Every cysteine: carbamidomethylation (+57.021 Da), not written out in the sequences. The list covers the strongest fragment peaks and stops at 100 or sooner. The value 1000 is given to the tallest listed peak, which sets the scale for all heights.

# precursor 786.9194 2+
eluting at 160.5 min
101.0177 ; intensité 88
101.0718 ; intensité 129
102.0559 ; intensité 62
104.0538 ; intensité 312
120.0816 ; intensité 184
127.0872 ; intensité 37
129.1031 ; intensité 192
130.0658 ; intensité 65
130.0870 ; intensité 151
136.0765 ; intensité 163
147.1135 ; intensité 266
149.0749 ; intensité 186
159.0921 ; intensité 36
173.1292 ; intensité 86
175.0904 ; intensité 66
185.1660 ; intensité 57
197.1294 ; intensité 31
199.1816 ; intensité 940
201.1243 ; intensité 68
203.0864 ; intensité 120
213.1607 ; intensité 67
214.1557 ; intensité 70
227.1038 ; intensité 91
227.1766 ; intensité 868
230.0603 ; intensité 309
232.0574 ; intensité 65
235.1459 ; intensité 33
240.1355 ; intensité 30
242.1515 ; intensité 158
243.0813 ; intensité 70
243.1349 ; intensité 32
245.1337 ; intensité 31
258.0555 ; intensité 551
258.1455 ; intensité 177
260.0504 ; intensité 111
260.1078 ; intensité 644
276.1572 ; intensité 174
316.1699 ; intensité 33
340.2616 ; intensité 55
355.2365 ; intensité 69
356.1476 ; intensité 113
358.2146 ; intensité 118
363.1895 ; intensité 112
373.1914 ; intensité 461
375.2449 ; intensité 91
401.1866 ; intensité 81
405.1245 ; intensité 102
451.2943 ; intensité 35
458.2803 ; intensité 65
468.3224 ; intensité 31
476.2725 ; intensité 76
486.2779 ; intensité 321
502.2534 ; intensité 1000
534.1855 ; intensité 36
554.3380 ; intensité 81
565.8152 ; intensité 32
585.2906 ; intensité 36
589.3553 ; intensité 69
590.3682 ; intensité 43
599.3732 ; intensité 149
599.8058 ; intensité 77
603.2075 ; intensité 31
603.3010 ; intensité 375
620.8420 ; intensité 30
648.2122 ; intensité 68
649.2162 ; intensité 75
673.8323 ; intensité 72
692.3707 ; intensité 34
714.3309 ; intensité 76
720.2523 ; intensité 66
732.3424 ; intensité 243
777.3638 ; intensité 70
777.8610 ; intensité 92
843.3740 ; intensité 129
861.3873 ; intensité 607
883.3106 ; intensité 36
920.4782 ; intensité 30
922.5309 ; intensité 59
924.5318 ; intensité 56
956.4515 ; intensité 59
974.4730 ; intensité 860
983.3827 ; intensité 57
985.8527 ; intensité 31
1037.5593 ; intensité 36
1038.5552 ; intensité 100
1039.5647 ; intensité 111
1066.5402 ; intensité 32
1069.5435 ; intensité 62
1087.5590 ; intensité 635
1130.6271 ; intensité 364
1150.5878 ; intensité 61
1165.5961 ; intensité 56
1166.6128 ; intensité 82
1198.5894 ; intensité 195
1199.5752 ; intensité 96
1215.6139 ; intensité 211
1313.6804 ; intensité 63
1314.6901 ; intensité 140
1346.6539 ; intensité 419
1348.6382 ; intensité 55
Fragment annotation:
m/z 502.2534: y_4+
m/z 199.1816: a_2+
m/z 227.1766: b_2+
m/z 974.4730: y_8+
m/z 260.1078: int(MQ)
m/z 1087.5590: y_9+
m/z 861.3873: y_7+
m/z 373.1914: int(IMQ)
m/z 1346.6539: y_11+
m/z 603.3010: y_5+
m/z 486.2779: b_4+
m/z 104.0538: imm. M
m/z 147.1135: y_1+
m/z 732.3424: y_6+
m/z 1215.6139: y_10+
m/z 1198.5894: y_10-NH3+
m/z 129.1031: y_1-H2O+
m/z 258.1455: y_2-H2O+
m/z 276.1572: y_2+
m/z 242.1515: int(QL)
m/z 130.0870: y_1-NH3+
m/z 101.0718: imm. Q
m/z 843.3740: y_7-H2O+
m/z 358.2146: b_3+
m/z 356.1476: int(PEE)
m/z 227.1038: int(PE)
m/z 714.3309: y_6-H2O+
m/z 673.8323: y_11++
m/z 214.1557: int(QL-CO)
m/z 355.2365: int(QLL)
m/z 458.2803: a_4+
m/z 1069.5435: y_9-H2O+
m/z 102.0559: imm. E
m/z 585.2906: y_5-H2O+
m/z 243.1349: int(LE)
m/z 245.1337: int(IM)
Proposed peptide: LIMQLLEETPEEK
Confidence: 99%
Modifications: none | Precursor mass error: +8.0 ppm | Matched intensity: 65% | Bond coverage: 10 of 12 | From protein: Platelet-activating factor acetylhydrolase IB subunit alpha2 (PAFAH1B2, P68402) | Position in protein: 212-224 | Observed mass: 1571.824 Da | Order not fixed by the main ion series: P10-E11

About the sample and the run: The sample was sourced from Homo sapiens. Conditions of this sample: method: Q Exactive, LC-MS/MS. Precursor fragmentation: HCD.